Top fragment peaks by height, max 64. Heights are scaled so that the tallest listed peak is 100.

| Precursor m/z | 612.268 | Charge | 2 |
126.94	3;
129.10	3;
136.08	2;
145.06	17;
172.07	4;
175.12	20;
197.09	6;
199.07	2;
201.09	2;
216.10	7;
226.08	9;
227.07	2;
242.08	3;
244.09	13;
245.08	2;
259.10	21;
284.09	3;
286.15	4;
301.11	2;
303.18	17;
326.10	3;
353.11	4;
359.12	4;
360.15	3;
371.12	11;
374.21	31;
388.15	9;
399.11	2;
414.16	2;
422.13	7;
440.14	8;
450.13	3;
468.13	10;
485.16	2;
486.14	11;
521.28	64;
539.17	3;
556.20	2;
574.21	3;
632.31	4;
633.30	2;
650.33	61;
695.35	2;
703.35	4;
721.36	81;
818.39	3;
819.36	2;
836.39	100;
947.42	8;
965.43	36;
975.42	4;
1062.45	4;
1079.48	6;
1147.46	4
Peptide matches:
1. SGNEDAEFAQR - 99%
Chemical formula: C49H74N16O21
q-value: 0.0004
Neutral mass: 1222.521 Da
Peaks accounted for: 175.12 y1; 303.18 y2; 374.21 y3; 521.28 y4; 650.33 y5; 721.36 y6; 836.39 y7; 965.43 y8; 1079.48 y9; 145.06 b2; 259.10 b3; 388.15 b4; 574.21 b6; 286.15 y2-NH3; 632.31 y5-H2O; 633.30 y5-NH3; 703.35 y6-H2O; 819.36 y7-NH3; 947.42 y8-H2O; 1062.45 y9-NH3; 242.08 b3-NH3; 371.12 b4-NH3; 485.16 b5-H2O; 486.14 b5-NH3; 556.20 b6-H2O; 360.15 a4; 172.07 internal GN; 201.09 internal AE; 216.10 internal NE-CO; 226.08 internal NE-H2O; 227.07 internal ED-H2O; 244.09 internal NE; 245.08 internal ED; 301.11 internal GNE; 359.12 internal NED

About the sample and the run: The protease here was trypsin. MS2 fragmentation method: HCD.